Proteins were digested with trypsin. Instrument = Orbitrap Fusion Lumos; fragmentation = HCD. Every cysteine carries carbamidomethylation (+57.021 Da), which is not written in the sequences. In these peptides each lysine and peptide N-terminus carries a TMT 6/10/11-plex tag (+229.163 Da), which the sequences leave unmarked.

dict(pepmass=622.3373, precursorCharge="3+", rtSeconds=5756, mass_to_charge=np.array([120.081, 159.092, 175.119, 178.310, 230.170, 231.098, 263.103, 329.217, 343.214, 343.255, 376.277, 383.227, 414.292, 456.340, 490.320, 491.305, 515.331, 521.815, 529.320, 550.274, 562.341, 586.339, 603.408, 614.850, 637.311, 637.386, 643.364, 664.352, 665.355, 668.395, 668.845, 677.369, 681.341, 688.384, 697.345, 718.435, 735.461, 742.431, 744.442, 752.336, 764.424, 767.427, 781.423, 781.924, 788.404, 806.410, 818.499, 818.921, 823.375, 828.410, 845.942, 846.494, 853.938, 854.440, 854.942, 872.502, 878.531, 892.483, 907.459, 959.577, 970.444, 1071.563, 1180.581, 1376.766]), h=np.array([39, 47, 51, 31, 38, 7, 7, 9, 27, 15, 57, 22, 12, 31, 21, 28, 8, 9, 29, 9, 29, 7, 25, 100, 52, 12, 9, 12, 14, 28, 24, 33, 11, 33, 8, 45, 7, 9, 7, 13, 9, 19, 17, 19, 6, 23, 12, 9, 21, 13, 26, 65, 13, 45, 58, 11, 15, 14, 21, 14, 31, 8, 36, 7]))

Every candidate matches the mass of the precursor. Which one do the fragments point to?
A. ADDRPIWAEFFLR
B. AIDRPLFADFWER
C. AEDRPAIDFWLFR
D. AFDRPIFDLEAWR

Best fit: B
The b and y ions that match come to 2 for A, 15 for B, 2 for C and 2 for D.

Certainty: 0.98
Peak identities: 120.081 (imm(F)), 159.092 (imm(W)), 175.119 (y1), 230.170 (intact tag), 263.103 (internal DF), 343.214 (b4²⁺), 383.227 (b5-NH3²⁺), 414.292 (b2), 521.815 (b7²⁺), 529.320 (b3), 614.850 (b9²⁺), 637.311 (y4), 668.395 (b4-NH3), 668.845 (y10²⁺), 688.384 (b10²⁺), 752.336 (y5), 781.423 (b11²⁺), 781.924 (b11²⁺ 13C), 823.375 (y6), 845.942 (b12²⁺), 878.531 (b6-NH3), 970.444 (y7), 1180.581 (y9)
Likely co-fragmented peptide: LIFDQLTEDADK (3+), giving 376.277 (y1), 456.340 (b2), 491.305 (y2), 562.341 (y3), 603.408 (b3), 677.369 (y4), 718.435 (b4), 806.410 (y5), 846.494 (b5), 907.459 (y6), 959.577 (b6)